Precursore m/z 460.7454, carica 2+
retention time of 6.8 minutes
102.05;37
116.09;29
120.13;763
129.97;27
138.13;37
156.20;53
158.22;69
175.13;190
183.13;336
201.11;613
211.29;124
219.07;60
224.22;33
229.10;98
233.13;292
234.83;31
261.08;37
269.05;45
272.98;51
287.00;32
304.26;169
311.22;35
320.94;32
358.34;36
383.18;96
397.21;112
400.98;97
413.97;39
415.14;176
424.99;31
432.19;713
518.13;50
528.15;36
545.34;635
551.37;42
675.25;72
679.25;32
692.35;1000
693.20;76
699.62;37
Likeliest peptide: EVFIQER
Assignment confidence: high, 98%
Chemical formula: C41H65N11O13
Theoretical neutral mass: 919.4763 Da
Error: -0.1 ppm
Share of listed intensity explained: 70%
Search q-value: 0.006
Fragment matches: a1 102.05, Imm-F 120.13, y1 175.13, a2 201.11, b2 229.10, y2 304.26, y3-NH3 415.14, y3 432.19, y4 545.34, y5-NH3 675.25, y5 692.35, y5 iso1 693.20

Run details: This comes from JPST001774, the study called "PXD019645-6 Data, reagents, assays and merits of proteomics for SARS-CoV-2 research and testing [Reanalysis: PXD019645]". Protein digestion was performed with trypsin. The instrument was Orbitrap Fusion Lumos. The fragment scans are low resolution (about ±0.5 m/z).